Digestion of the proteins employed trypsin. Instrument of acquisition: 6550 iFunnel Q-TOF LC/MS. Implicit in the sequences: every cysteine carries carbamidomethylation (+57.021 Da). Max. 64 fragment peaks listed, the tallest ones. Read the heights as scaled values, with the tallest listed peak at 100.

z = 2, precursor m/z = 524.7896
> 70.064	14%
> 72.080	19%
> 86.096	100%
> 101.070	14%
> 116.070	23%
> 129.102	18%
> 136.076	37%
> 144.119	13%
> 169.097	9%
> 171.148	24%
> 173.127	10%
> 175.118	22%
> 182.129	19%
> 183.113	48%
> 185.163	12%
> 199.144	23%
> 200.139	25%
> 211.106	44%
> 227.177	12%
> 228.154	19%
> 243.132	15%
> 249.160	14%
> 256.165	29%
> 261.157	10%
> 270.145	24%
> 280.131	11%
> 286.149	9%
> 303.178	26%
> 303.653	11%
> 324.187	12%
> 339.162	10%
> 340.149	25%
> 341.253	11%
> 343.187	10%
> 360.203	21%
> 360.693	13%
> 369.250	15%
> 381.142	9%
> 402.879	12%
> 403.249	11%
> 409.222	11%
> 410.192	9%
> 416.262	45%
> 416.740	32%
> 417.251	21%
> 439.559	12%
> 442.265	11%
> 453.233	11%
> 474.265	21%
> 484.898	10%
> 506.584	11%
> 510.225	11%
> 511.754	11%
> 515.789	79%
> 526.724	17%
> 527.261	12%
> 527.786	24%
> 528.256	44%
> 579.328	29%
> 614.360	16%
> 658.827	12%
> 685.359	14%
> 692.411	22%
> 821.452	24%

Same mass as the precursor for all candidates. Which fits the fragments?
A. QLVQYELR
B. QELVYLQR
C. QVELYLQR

Answer: C, QVELYLQR. b and y ions with a match: 2 for A, 4 for B and 6 for C.

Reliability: 99%
Interpreted peaks: 72.080 is Imm-V, 86.096 is Imm-L/I, 101.070 is a1, 136.076 is Imm-Y, 175.118 is y1, 200.139 is a2, 211.106 is b2-NH3, 286.149 is y2-NH3, 303.178 is y2, 340.149 is b3-NH3, 416.262 is y3, 453.233 is b4-NH3, 515.789 is precursor-H2O 2+, 579.328 is y4, 692.411 is y5, 821.452 is y6